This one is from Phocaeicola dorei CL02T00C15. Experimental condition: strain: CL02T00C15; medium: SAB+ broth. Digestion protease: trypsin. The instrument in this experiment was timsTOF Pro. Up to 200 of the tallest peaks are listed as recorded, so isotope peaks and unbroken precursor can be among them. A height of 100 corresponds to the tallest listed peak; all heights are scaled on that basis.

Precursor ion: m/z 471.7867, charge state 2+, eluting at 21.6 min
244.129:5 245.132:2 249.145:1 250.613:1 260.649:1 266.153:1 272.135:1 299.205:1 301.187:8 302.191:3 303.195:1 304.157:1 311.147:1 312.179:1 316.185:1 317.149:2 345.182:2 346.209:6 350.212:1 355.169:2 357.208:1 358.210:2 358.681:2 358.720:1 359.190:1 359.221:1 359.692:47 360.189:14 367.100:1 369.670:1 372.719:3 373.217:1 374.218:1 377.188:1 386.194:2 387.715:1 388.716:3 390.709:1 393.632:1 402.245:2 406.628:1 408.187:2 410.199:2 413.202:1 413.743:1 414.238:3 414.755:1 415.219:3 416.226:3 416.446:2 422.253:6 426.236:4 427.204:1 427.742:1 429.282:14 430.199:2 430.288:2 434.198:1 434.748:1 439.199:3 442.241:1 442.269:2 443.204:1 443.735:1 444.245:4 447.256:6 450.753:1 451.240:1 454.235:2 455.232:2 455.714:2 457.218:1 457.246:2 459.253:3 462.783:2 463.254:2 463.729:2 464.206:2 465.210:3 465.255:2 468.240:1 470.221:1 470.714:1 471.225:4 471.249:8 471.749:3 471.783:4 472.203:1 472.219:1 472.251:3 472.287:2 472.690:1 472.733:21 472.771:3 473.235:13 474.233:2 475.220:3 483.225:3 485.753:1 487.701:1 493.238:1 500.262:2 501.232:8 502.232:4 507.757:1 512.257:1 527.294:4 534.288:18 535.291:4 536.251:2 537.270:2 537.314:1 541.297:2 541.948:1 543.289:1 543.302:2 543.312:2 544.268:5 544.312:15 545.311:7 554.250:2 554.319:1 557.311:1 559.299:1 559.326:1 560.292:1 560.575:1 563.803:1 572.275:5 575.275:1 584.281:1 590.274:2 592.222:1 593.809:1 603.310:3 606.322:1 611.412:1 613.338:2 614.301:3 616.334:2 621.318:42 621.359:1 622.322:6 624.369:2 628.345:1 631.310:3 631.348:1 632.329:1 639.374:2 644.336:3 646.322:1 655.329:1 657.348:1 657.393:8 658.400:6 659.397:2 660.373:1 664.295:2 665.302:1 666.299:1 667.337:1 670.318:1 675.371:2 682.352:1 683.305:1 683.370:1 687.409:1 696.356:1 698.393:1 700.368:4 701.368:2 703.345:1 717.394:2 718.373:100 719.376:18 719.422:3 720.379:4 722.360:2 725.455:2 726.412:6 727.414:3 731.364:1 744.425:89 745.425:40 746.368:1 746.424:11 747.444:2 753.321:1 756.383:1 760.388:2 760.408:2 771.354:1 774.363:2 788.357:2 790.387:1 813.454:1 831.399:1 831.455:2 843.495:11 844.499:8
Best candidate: VVSLDKPGK [almost certain, 99%]
Modified residues: none | Molecular formula: C42H75N11O13
Assignments:
y3: 301.187
y3 isotope: 302.191
y7++: 372.719
y7++ isotope: 373.217
y8-NH3++: 413.743
int(VSLD): 415.219
y8++: 422.253
y4: 429.282
y4 isotope: 430.288
int(SLDK): 444.245
precursor-H2O++: 462.783
precursor++: 471.783
y5: 544.312
y5 isotope: 545.311
b6-H2O: 624.369
y6: 657.393
y6 isotope: 658.400
y7-H2O: 726.412
y7-H2O isotope: 727.414
y7: 744.425
y7 isotope: 745.425
y7 2nd isotope: 746.424
y8: 843.495
y8 isotope: 844.499